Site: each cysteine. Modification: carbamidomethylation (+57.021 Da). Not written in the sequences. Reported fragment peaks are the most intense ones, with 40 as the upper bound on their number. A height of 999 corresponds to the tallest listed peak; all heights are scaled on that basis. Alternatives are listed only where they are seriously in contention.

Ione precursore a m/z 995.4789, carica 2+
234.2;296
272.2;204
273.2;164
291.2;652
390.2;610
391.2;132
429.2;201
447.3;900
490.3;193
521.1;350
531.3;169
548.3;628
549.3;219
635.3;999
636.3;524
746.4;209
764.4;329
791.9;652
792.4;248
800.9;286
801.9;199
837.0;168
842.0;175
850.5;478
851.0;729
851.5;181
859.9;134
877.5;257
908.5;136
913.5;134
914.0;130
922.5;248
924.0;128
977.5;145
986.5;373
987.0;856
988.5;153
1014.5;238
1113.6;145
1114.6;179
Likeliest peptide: GTIAFDTHGNVIESTGVGSQ
Assignment confidence: 99%
Modified residues: none | Precursor mass error: -0.4 ppm | Matched intensity: 64% | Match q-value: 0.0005 | Protein's organism: Saccharomyces cerevisiae | Neutral mass: 1988.943 Da | Peptide ends: one end was not made by the enzyme | Order taken from the database: G1-I3, A4-F5, D6-N10
Labelled peaks: 234.2 [y2], 272.2 [b3], 291.2 [y3], 390.2 [y4], 391.2 [y4 13C], 429.2 [y5-H2O], 447.3 [y5], 490.3 [b5], 531.3 [y6-NH3], 548.3 [y6], 549.3 [y6 13C], 635.3 [y7], 636.3 [y7 13C], 746.4 [y8-H2O], 764.4 [y8], 800.9 [b16 2+], 850.5 [b17 2+], 859.9 [y17 2+], 877.5 [y9], 922.5 [b19 2+], 986.5 [p-H2O 2+], 1014.5 [b10], 1113.6 [b11]

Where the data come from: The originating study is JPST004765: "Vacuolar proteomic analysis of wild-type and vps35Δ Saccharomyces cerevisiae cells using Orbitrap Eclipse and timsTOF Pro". Sample: Saccharomyces cerevisiae. The sample: strain: BY4741; material: isolated vacuoles; genotype: vps35 deletion; time: stationary phase. Proteins were proteolysed with trypsin. The fragment scans are low resolution (about ±0.5 m/z).